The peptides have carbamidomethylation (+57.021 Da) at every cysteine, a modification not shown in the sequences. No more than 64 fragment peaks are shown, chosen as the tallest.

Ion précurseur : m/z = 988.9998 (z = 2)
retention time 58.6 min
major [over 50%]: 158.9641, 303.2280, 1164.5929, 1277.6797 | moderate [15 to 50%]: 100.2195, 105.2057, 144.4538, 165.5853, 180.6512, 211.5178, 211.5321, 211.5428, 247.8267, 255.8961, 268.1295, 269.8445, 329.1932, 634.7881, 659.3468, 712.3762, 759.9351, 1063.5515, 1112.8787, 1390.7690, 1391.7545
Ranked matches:
#1 EGVDGEIITQYIQTTPGR, strong
Mods: none
Elemental formula: C85H137N23O31
Precursor error: -0.0 ppm
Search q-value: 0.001
Protein: DNA-directed RNA polymerase subunit gamma (rpoC1, P74177)
Species: Synechocystis sp.
Precursor neutral mass: 1975.985 Da
Order not fixed by the main ion series: E1-E6, Q10-I12, Q13-T15, P16-R18
Fragment annotation: y10 = 1164.5929, y11 = 1277.6797, y3 = 329.1932, y12 = 1390.7690, y9 = 1063.5515, y6 = 659.3468, b3-H2O = 268.1295

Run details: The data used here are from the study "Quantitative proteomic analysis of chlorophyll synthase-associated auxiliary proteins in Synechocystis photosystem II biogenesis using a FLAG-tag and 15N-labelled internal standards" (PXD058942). The sample originates from Synechocystis sp. PCC 6803. Conditions of this sample: strain: FLAG-ChlG/ΔchlG/ΔhliC; genotype: FLAG-tagged ChlG, chlG deletion, hliC knockout; material: thylakoid membranes; treatment: high light (300 µmol photons m-2 s-1); time: 2 h high light; medium: BG11; extract: anti-FLAG pulldown of FLAG-ChlG complexes. Cleaved with trypsin. The experiment used Q Exactive HF as its mass spectrometer.